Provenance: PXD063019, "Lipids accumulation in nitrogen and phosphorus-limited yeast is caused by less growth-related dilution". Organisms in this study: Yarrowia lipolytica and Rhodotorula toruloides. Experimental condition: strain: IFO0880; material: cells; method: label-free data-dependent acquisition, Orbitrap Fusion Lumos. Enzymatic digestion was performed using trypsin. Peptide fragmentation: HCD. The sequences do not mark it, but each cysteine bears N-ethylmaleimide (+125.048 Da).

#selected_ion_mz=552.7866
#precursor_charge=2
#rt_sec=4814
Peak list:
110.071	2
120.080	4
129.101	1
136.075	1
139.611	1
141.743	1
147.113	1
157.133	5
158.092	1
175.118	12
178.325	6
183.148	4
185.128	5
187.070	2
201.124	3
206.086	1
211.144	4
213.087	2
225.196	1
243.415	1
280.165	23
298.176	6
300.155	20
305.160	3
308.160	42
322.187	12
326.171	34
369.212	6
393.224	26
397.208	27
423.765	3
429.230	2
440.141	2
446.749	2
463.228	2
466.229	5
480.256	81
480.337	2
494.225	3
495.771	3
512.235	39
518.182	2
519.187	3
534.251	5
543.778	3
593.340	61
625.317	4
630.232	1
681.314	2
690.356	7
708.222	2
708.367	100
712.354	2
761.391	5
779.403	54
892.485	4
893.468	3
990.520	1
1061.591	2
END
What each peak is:
  175.118 y1
  322.187 y2
  393.224 y3
  480.256 y4
  593.340 y5
  708.367 y6
  779.403 y7
  892.485 y8
  446.749 y8²⁺
  213.087 b2
  326.171 b3
  397.208 b4
  512.235 b5
  625.317 b6
  712.354 b7
  158.092 y1-NH3
  305.160 y2-NH3
  463.228 y4-NH3
  690.356 y6-H2O
  761.391 y7-H2O
  308.160 b3-H2O
  494.225 b5-H2O
  298.176 a3
  369.212 a4
  543.778 parent-H2O²⁺
  157.133 int LA-CO
  185.128 int LA
  187.070 int AD
  201.124 int LS
  300.155 int LAD
  120.080 imm. F
Candidate: [-17.0265]-QTLADLSAFR (almost certain)
Elemental formula: C49H77N13O16; Precursor error: -2.2 ppm; Explained intensity: 87%; Cleavages seen: 8 of 9; Precursor neutral mass: 1103.559 Da